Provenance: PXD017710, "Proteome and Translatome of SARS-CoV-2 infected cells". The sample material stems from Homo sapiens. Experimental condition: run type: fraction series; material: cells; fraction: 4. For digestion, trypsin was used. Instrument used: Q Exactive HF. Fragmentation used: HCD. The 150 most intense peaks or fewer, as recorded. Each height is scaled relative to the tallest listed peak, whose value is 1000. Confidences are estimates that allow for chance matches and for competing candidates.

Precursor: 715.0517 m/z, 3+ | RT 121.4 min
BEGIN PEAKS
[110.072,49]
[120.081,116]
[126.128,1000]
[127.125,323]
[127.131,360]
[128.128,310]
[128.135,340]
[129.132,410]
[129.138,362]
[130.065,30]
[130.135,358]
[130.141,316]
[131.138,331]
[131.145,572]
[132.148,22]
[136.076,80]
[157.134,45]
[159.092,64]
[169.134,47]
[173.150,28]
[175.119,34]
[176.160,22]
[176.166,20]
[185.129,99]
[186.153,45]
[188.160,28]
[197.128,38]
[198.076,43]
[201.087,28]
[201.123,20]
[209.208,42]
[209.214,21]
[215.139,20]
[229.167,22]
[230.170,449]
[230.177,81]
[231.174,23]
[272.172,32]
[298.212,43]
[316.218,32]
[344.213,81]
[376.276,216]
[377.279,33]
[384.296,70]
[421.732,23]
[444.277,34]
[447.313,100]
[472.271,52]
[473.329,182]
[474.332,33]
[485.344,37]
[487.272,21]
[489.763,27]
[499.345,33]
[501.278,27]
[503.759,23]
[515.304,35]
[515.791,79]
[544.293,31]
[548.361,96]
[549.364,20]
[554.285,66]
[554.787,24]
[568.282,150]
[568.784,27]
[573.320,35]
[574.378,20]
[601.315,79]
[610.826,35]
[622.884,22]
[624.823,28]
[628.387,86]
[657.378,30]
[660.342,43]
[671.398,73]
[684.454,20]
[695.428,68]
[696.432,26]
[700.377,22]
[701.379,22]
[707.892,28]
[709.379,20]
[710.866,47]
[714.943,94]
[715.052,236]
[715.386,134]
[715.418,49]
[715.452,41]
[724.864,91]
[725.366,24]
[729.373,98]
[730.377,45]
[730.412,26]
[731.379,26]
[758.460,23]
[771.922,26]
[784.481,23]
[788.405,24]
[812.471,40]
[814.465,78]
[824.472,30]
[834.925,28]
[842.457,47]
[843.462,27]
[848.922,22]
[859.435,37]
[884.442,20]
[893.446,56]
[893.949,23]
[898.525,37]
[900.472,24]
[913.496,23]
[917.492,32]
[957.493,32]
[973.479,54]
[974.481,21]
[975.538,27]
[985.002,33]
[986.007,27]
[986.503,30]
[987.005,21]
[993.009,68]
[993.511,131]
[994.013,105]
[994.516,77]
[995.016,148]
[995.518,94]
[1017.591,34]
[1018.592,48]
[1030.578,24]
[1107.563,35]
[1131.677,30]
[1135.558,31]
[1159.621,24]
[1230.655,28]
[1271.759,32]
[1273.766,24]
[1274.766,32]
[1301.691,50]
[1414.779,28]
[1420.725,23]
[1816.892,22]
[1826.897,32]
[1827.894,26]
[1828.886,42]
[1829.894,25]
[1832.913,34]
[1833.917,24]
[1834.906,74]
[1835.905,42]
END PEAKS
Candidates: unassigned
Measured neutral mass: 2142.133 Da